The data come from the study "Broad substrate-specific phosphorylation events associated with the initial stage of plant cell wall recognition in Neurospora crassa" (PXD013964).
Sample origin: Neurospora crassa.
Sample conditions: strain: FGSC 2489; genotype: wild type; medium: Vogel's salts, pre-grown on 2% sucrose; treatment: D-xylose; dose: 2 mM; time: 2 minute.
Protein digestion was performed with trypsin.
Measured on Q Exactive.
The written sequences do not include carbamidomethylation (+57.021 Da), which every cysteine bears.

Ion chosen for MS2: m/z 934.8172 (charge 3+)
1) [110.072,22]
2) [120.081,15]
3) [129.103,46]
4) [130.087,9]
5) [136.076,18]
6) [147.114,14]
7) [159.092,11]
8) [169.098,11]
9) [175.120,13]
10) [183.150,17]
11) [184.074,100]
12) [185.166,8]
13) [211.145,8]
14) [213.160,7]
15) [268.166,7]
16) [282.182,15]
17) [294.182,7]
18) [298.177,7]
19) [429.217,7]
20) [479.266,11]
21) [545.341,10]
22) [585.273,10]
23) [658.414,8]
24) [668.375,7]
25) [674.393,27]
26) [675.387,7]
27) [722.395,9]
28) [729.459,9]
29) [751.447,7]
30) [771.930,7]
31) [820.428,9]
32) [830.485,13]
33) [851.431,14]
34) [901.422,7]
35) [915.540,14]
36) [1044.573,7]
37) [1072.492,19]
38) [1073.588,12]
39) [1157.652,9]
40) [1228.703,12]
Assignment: KYLVATDLSEESTHALEWAIGTVLR
Confidence: good
Modified residues: none
Calculated mass: 2801.4600 Da
Mass error: -10.8 ppm
Share of listed intensity explained: 28%
Bond coverage: 8 of 24
Protein's organism: Neurospora crassa
Residues the ladder does not order: K1-H14, G21-L24
Annotation: {"674.393": "y12-H2O++", "110.072": "immonium H", "136.076": "immonium Y", "915.540": "y8", "175.120": "y1", "1228.703": "y11", "159.092": "immonium W", "545.341": "y5", "1157.652": "y10", "729.459": "y7", "658.414": "y6", "1044.573": "y9"}